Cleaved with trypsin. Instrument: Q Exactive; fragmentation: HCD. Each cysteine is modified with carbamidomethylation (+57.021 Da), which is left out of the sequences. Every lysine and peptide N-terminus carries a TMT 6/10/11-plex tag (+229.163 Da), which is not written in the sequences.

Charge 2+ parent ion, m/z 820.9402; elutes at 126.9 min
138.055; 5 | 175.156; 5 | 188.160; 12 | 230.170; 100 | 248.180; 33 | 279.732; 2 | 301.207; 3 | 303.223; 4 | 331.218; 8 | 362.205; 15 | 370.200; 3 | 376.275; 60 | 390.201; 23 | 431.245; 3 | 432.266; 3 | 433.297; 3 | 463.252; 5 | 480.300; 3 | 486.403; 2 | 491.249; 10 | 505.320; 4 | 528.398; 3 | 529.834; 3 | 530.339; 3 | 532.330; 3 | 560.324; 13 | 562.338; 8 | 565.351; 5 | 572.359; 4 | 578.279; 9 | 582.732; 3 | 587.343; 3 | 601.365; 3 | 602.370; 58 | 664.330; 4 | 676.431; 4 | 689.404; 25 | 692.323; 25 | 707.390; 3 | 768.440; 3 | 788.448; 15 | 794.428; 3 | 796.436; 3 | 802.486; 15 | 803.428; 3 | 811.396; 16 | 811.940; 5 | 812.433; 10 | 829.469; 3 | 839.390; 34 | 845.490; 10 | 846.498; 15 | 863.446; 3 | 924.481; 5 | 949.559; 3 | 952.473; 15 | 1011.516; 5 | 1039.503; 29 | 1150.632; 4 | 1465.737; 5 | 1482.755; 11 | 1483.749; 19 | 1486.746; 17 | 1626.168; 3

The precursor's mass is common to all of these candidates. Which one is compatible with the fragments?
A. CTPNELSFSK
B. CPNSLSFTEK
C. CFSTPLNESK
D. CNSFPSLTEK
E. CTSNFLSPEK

E, that is, CTSNFLSPEK. Matched fragment ions of the b and y series: 4 for A, 3 for B, 2 for C, 3 for D and 14 for E.

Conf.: 99%
Labelled peaks: y1 +K (376.28) | y2 +E (505.32) | y3 +P (602.37) | y4 +S (689.40) | y5 +L (802.49) | y6 +F (949.56) | y8 +SN (1150.63) | b1 +C (390.20) | b2 +T (491.25) | b3 +S (578.28) | b4 +N (692.32) | b5 +F (839.39) | b6 +L (952.47) | b7 +S (1039.50) | a1 (362.21) | a2 (463.25) | a4 (664.33) | a5 (811.40) | a6 (924.48) | a7 (1011.52) | p-H2O 2+ (811.94) | p-NH3 2+ (812.43) | cleaved tag (230.17)